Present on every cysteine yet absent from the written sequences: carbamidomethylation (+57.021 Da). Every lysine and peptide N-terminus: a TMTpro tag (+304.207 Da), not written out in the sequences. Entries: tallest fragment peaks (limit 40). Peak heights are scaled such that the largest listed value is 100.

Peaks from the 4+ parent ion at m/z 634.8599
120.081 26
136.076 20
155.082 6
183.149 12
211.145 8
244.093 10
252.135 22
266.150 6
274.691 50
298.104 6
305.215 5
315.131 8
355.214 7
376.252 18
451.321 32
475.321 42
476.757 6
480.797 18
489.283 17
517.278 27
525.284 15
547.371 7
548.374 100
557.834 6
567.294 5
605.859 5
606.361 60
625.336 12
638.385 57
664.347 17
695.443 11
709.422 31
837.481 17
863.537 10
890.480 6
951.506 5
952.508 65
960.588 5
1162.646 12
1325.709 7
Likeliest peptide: AVYAQDPLYPPGPPAFPK
Certainty: secure
PTMs: only the fixed ones
Molecular formula: C110[13C]14H184N22[15N]4O30
Monoisotopic mass: 2535.4023 Da
Precursor mass error: +3.2 ppm
Intensity explained: 89%
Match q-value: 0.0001
Protein match: Titin (Ttn, A2ASS6)
Residues the ladder does not order: P7-L8, P11-G12, P14-A15
Matched peaks: 120.081 = imm F, 136.076 = imm Y, 155.082 = int. PG, 183.149 = int. PL-CO, 211.145 = int. PL, 244.093 = int. QD, 252.135 = int. PPG, 266.150 = int. PPA, 274.691 = y2^2+, 305.215 = intact tag, 315.131 = int. AQD, 376.252 = b1, 451.321 = y1, 475.321 = b2, 480.797 = y6^2+, 517.278 = int. PPGPPA, 548.374 = y2, 557.834 = y8^2+, 567.294 = int. PGPPAF, 606.361 = y9^2+, 625.336 = int. PLYPPG, 638.385 = b3, 695.443 = y3, 709.422 = b4, 837.481 = b5, 863.537 = y5, 952.508 = b6, 960.588 = y6, 1162.646 = b8, 1325.709 = b9

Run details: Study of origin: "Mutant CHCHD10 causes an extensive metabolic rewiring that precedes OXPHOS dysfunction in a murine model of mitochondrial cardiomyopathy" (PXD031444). Sample species: Mus musculus. The proteins had been digested by trypsin. MS/MS on Orbitrap Fusion Lumos, fragmentation by HCD.